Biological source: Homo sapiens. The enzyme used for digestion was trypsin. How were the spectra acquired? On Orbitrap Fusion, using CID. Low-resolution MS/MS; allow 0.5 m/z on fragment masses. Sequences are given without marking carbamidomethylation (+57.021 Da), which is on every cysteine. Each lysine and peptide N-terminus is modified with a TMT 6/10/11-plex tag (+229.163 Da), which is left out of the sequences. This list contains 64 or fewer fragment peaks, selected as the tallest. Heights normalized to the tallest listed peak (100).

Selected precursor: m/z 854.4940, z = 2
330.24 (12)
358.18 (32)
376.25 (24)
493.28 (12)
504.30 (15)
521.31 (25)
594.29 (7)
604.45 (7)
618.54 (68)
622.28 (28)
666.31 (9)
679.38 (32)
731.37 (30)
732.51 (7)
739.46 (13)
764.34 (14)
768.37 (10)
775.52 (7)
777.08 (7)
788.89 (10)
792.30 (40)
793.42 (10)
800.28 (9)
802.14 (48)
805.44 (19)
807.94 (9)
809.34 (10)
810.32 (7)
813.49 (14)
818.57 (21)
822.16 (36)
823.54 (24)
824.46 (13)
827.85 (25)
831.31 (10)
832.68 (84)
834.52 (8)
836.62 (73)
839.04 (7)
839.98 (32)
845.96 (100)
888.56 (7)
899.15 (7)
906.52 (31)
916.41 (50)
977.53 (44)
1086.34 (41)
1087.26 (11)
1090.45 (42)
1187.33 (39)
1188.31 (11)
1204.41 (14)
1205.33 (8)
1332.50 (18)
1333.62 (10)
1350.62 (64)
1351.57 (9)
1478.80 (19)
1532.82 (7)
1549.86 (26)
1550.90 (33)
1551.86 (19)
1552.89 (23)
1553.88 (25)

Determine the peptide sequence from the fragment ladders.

The neutral mass calculated from the precursor m/z 854.4940 and charge 2+ is 1706.973 Da.

y ladder, read from the C-terminal end, beginning with water plus a proton (19.018):
y1 376.25: +357.23 = K(+229.16)
y2 504.30: +128.05 = Q
y3 618.54: +114.24 = N
y4 731.37: +112.83 = L/I
y5 802.14: +70.77 = A
y6 916.41: +114.27 = N
y8 1086.34: +169.93 = a gap that could be A + V, or G + L/I
y9 1187.33: +100.99 = T
y10 1350.62: +163.29 = Y
MH+ exceeds the last y ion by 357.36, corresponding to Q with the terminal +229.16

In the b series, reading runs from the N-terminus and begins at a proton (1.007):
b1 358.18: +357.17 = Q with the terminal +229.16
b2 521.31: +163.13 = Y
b3 622.28: +100.97 = T
b4 679.38: +57.10 = G
b5 792.30: +112.92 = L/I
b6 906.52: +114.22 = N
b7 977.53: +71.01 = A
b8 1090.45: +112.92 = L/I
b9 1204.41: +113.96 = N
b10 1332.50: +128.09 = Q
From the final b ion to the full peptide (MH+, water subtracted): 357.47 = K(+229.16)

This spectrum was matched to QYTGINAINQK, which has a computed mass of 1706.972 Da. Telling L from I takes more than these masses.

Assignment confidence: 0.99
Ion assignments: 376.25 is y1; 504.30 is y2; 618.54 is y3; 731.37 is y4; 802.14 is y5; 916.41 is y6; 1086.34 is y8; 1187.33 is y9; 1350.62 is y10; 358.18 is b1; 521.31 is b2; 622.28 is b3; 679.38 is b4; 792.30 is b5; 906.52 is b6; 977.53 is b7; 1090.45 is b8; 1204.41 is b9; 1332.50 is b10; 604.45 is b3-H2O; 775.52 is b5-NH3; 888.56 is b6-H2O; 330.24 is a1; 493.28 is a2; 764.34 is a5; 732.51 is y4 M+1; 793.42 is b5 M+1; 1087.26 is y8 M+1; 1188.31 is y9 M+1; 1205.33 is b9 M+1; 1333.62 is b10 M+1; 1351.57 is y10 M+1